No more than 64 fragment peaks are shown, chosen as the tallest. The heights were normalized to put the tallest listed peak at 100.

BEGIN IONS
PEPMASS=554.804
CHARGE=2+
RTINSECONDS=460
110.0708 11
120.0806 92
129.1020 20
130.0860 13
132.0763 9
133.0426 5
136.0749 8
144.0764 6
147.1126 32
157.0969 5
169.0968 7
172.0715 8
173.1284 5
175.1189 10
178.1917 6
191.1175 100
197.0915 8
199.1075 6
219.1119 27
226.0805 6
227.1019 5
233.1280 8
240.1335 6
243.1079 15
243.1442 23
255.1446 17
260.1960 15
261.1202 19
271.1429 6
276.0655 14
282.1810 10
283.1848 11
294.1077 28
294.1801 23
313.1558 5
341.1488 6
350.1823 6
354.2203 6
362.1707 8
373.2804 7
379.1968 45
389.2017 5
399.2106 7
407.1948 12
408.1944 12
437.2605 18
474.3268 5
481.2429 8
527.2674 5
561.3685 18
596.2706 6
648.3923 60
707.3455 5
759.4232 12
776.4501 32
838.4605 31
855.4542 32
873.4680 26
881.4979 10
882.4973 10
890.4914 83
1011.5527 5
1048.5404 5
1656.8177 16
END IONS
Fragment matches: {"147.1126": "y1 +K", "260.1960": "y2 +I", "373.2804": "y3 +L", "474.3268": "y4 +T", "648.3923": "y6 +SS", "776.4501": "y7 +Q", "890.4914": "y8 +N", "219.1119": "b2 +AF", "129.1020": "y1-H2O", "130.0860": "y1-NH3", "759.4232": "y7-NH3", "873.4680": "y8-NH3", "191.1175": "a2", "243.1079": "int NQ", "389.2017": "int SSTL", "120.0806": "imm. F"}
Ranking:
#1 AFNQSSTLIK	0.99
Modifications: none
Formula: C49H81N13O16
Monoisotopic mass: 1107.5924 Da
Matched intensity: 50%
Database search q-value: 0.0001
Order not fixed by the main ion series: A1-F2

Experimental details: For digestion, trypsin was used. For these measurements the instrument was Orbitrap Fusion Lumos.